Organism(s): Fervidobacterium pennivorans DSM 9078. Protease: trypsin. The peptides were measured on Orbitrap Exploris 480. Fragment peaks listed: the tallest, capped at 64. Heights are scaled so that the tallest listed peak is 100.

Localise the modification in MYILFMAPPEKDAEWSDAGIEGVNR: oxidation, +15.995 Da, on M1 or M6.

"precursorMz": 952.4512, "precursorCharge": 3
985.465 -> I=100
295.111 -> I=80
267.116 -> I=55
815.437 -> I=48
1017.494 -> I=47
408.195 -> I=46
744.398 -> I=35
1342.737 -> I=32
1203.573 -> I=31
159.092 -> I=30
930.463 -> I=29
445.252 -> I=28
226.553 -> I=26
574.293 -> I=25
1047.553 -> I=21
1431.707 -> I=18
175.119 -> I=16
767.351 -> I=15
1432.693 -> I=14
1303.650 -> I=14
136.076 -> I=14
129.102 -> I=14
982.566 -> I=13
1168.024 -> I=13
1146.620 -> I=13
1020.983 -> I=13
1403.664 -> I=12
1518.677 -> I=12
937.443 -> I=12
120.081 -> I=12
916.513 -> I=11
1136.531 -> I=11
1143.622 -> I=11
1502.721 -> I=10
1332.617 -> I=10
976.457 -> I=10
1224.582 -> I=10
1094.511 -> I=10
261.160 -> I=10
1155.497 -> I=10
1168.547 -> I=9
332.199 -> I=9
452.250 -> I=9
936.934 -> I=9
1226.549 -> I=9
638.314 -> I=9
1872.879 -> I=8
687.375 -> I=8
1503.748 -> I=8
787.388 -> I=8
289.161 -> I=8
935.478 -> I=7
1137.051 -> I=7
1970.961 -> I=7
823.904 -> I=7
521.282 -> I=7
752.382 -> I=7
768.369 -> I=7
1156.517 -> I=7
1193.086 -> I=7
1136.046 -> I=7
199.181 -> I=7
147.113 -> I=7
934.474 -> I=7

It is on M6, making the peptide MYILFM[+15.9949]APPEKDAEWSDAGIEGVNR. The evidence from b2 at 295.111, b3 at 408.195 and y22++ at 1224.582 fits M6 and not M1.

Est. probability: 0.99
Ion assignments: 120.081 [imm. F]; 136.076 [imm. Y]; 159.092 [imm. W]; 175.119 [y1]; 261.160 [internal LF]; 267.116 [a2]; 289.161 [y2]; 295.111 [b2]; 408.195 [b3]; 445.252 [y4]; 452.250 [internal PPEK]; 521.282 [b4]; 574.293 [y5]; 638.314 [internal PPEKDA]; 687.375 [y6]; 744.398 [y7]; 815.437 [y8]; 930.463 [y9]; 936.934 [y17++]; 937.443 [y17++ isotope]; 976.457 [y18-H2O++]; 985.465 [y18++]; 1017.494 [y10]; 1020.983 [y19++]; 1094.511 [y20++]; 1203.573 [y11]; 1224.582 [y22++]; 1332.617 [y12]; 1403.664 [y13]; 1518.677 [y14]; 1872.879 [y17]